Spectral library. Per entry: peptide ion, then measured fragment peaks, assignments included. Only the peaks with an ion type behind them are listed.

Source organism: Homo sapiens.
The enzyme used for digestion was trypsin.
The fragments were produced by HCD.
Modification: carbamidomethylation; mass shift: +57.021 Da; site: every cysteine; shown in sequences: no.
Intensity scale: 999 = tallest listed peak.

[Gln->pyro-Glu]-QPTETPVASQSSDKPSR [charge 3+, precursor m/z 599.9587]
169.133;155 internal-PV-CO
171.112;25 internal-VA
175.118;21 y1
181.097;81 a2
185.092;26 internal-PS
197.128;100 internal-PV
199.107;19 internal-PT
203.102;65 internal-TE-CO
209.092;132 b2
213.087;94 internal-TE-H2O
231.097;220 internal-TE
268.165;73 internal-PVA
282.144;28 a3
292.129;42 b3-H2O
298.176;22 internal-TPV
310.139;105 b3
314.134;98 internal-TET-H2O
332.145;133 internal-TET
355.196;27 internal-PVAS
359.203;136 y3
369.212;19 internal-TPVA
411.186;40 a4
421.170;66 b4-H2O
439.181;57 b4
444.216;20 y8-NH3^2
487.298;215 y4
496.245;85 y9^2
522.218;70 b5-H2O
522.756;25 y10-H2O^2
531.762;262 y10^2
540.229;120 b5
581.296;110 y11^2
593.954;50 p-H2O^3
602.327;28 y5
620.816;51 y12-H2O^2
629.822;999 y12^2
671.341;40 y6-H2O
680.345;296 y13^2
689.356;63 y6
735.860;38 y14-H2O^2
744.865;35 y14^2
776.388;152 y7
786.384;23 y15-H2O^2
795.390;34 y15^2
904.448;58 y8
991.479;160 y9
1045.494;20 y10-NH3
1062.515;226 y10
1161.586;40 y11
Estimated confidence: confident

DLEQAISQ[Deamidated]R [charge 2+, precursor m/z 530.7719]
158.094;19 y1-NH3
175.121;149 y1
201.126;999 a2
211.110;17 b2-H2O
217.085;20 internal-SQ[Deamidated]
229.121;313 b2
240.100;133 internal-EQ-H2O
243.137;18 internal-LE
258.112;41 internal-EQ
358.164;97 b3
373.186;22 y3-H2O
374.171;38 y3-NH3
391.198;442 y3
504.283;277 y4
557.261;43 b5
575.321;529 y5
685.373;36 y6-H2O
686.357;129 y6-NH3
703.382;483 y6
814.413;96 y7-H2O
832.425;446 y7
Estimated confidence: confident